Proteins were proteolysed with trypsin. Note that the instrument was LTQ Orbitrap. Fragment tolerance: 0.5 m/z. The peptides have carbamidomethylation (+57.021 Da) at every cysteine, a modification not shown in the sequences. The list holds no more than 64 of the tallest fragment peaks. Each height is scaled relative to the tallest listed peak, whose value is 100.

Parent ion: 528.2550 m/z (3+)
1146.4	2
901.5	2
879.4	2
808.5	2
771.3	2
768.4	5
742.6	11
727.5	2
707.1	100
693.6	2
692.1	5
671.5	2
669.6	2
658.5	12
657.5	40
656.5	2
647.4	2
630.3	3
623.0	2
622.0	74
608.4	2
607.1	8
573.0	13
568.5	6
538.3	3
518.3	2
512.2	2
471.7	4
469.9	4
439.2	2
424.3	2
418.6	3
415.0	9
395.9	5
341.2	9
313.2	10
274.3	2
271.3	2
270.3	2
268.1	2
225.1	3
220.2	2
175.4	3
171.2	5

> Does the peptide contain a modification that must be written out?
Yes. Modification entry: phosphorylation on S11 and phosphorylation on S13.

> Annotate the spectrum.
171.2  b2
175.4  y1
270.3  b3
274.3  y2
313.2  a4
341.2  b4
415.0  y11+++
424.3  y3-NH3
471.7  y13+++
512.2  y4
573.0  y11-H3PO4++
608.4  y12-H3PO4++
622.0  y11++
657.5  y12++
693.6  y14-H3PO4++
707.1  y13++
742.6  y14++
808.5  y7-H3PO4

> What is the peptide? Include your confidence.
VAVAPAAPARS(+79.97)AS(+79.97)VR
Assignment confidence: very strong, 99%

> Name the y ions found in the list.
y1, y2, y4, y11, y12, y13 and y14.

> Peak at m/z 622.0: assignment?
m/z 622.0 is assigned as y11++, that is, the last 11 residues (PAAPARSASVR), charge 2+.

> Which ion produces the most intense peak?
The peak at m/z 707.1 is assigned to y13++, which represents the last 13 residues (VAPAAPARSASVR), charge 2+.